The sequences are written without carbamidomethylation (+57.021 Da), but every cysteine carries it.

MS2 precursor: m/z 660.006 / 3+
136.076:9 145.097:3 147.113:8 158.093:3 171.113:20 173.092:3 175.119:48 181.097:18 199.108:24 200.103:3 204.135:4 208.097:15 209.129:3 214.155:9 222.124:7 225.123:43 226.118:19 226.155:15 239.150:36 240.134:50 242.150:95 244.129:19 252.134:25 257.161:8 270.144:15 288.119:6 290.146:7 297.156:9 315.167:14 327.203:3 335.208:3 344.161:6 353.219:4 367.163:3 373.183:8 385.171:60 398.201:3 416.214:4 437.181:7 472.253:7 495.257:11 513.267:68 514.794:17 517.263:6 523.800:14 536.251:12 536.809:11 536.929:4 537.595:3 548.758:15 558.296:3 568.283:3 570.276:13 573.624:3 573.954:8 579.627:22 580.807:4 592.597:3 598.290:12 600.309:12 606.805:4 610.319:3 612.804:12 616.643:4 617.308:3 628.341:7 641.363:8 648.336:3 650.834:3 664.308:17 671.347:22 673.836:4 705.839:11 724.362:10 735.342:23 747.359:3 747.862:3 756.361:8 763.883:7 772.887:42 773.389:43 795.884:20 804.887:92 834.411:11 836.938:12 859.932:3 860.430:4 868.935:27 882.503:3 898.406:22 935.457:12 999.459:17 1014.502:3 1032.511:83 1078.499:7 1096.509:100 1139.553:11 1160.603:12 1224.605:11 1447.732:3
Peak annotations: 175.119 -> y1 | 290.146 -> y2 | 437.181 -> y3 | 536.251 -> y4 | 664.308 -> y5 | 735.342 -> y6 | 898.406 -> y7 | 999.459 -> y8 | 1096.509 -> y9 | 548.758 -> y9²⁺ | 1224.605 -> y10 | 612.804 -> y10²⁺ | 705.839 -> y12²⁺ | 756.361 -> y13²⁺ | 804.887 -> y14²⁺ | 536.929 -> y14³⁺ | 868.935 -> y15²⁺ | 579.627 -> y15³⁺ | 242.150 -> b2 | 882.503 -> b8 | 158.093 -> y1-NH3 | 373.183 -> y3-CH4SO | 472.253 -> y4-CH4SO | 600.309 -> y5-CH4SO | 671.347 -> y6-CH4SO | 834.411 -> y7-CH4SO | 935.457 -> y8-CH4SO | 1032.511 -> y9-CH4SO | 1078.499 -> y9-H2O | 1160.603 -> y10-CH4SO | 580.807 -> y10-CH4SO²⁺ | 673.836 -> y12-CH4SO²⁺ | 724.362 -> y13-CH4SO²⁺ | 747.359 -> y13-H2O²⁺ | 772.887 -> y14-CH4SO²⁺ | 795.884 -> y14-H2O²⁺ | 836.938 -> y15-CH4SO²⁺ | 859.932 -> y15-H2O²⁺ | 860.430 -> y15-NH3²⁺ | 225.123 -> b2-NH3 | 353.219 -> b3-NH3 | 214.155 -> a2 | 145.097 -> TA-CO internal | 171.113 -> PT-CO internal | 173.092 -> TA internal | 181.097 -> PT-H2O internal | 199.108 -> PT internal | 200.103 -> AQ internal | 226.155 -> KP internal | 244.129 -> DK internal | 252.134 -> PTA-H2O internal | 257.161 -> QK internal | 270.144 -> PTA internal | 288.119 -> TAD internal | 315.167 -> ADK internal | 327.203 -> KPT internal | 385.171 -> PTAD internal | 416.214 -> TADK internal | 513.267 -> PTADK internal | 610.319 -> PTADKP internal | 136.076 -> immonium Y | 747.862 -> y13-H2O²⁺ isotope | 773.389 -> y14-CH4SO²⁺ isotope
Peptide call: LQKPTADKPTYAQVM[+15.9949]DR
Estimated confidence: very strong
Modifications: oxidation on M15 | Molecular formula: C85H140N24O28S | Matched intensity: 79%

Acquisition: This one is from Aliivibrio salmonicida LFI1238. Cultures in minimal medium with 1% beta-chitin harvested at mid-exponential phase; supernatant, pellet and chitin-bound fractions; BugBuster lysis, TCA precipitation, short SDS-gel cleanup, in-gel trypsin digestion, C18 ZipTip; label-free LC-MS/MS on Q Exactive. The sample: strain: LFI1238; medium: minimal medium with 1% beta-chitin as sole carbon source; time: mid-exponential phase. The proteins had been digested by trypsin. Fragmentation: HCD; instrument: Q Exactive.